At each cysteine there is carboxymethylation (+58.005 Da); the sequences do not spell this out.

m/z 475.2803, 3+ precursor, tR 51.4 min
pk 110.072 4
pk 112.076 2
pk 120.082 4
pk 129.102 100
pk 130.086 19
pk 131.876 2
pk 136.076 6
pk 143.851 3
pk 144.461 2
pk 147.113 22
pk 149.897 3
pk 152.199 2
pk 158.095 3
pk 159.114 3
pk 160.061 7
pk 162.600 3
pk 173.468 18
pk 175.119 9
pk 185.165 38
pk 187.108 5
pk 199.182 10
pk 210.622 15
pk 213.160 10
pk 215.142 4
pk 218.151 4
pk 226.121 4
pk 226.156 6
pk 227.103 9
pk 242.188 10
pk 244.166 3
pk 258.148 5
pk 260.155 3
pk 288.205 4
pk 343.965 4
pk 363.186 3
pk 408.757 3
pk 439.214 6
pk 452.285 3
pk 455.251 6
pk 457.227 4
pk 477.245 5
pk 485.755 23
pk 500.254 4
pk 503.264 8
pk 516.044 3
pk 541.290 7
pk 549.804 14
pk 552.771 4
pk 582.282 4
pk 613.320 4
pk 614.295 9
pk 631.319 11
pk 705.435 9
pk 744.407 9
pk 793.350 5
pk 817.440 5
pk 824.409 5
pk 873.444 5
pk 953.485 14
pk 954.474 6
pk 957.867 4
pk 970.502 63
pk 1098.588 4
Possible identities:
  VLIKPEIQNNQK: 0.99
PTMs: none | Precursor error: -0.3 ppm | Bond coverage: 8 of 11 | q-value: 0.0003 | Order not fixed by the main ion series: V1-L2, N9-Q11
Ion assignments: y1-H2O = 129.10, y1-NH3 = 130.09, y1 = 147.11, a2 = 185.17, b2 = 213.16, int. KP = 226.16, int. PE = 227.10, int. IK = 242.19, y2-NH3 = 258.15, b8-H2O++ = 452.29, y8-NH3++ = 477.25, y8++ = 485.76, y4 = 503.26, y9-NH3++ = 541.29, y9++ = 549.80, y5-NH3 = 614.30, y5 = 631.32, y6 = 744.41, y7 = 873.44, y8-NH3 = 953.49, y8 = 970.50, y9 = 1098.59

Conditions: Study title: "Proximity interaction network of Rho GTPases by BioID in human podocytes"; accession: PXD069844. Sample organism: Homo sapiens. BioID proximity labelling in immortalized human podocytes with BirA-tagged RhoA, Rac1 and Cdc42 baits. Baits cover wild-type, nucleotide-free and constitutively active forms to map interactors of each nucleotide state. Experimental condition: material: immortalized podocytes, streptavidin pulldown; treatment: BioID bait Rac1; genotype: wild type. Proteins were digested with trypsin. Instrument of acquisition: Orbitrap Fusion.